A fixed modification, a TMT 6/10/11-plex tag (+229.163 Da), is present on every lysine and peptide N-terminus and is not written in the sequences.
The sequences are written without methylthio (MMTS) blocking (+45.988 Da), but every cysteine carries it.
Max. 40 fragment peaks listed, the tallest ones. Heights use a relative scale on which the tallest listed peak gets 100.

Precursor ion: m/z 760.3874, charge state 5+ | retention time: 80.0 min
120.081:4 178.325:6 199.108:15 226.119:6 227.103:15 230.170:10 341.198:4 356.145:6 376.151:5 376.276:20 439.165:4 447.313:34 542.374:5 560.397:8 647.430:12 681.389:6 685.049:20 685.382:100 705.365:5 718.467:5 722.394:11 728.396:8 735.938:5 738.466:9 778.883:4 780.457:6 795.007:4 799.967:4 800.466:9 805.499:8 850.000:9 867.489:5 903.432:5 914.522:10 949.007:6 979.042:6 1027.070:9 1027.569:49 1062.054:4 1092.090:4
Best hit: HLSNVSSTGS[Phospho]IDM[Oxidation]VDSPQLATLADEVSASLAK
Assignment confidence: very weak
Next best: HLSNVSS[Phospho]TGSIDM[Oxidation]VDSPQLATLADEVSASLAK [very weak]; HLSNVSST[Phospho]GSIDM[Oxidation]VDSPQLATLADEVSASLAK [very weak]
Protein's organism: Mus musculus
Peak identities for the first candidate: 230.170 tag ion, 341.198 b4²⁺, 376.151 int. IDM[Oxidation], 376.276 y1, 447.313 y2, 560.397 y3, 647.430 y4, 681.389 b4, 705.365 b12-H3PO4²⁺, 718.467 y5, 778.883 b13-H3PO4²⁺, 780.457 b5, 800.466 y14-H2O²⁺, 805.499 y6, 867.489 b6

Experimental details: Source species: Mus musculus. Digested with trypsin. The spectra were recorded on Orbitrap Fusion Lumos.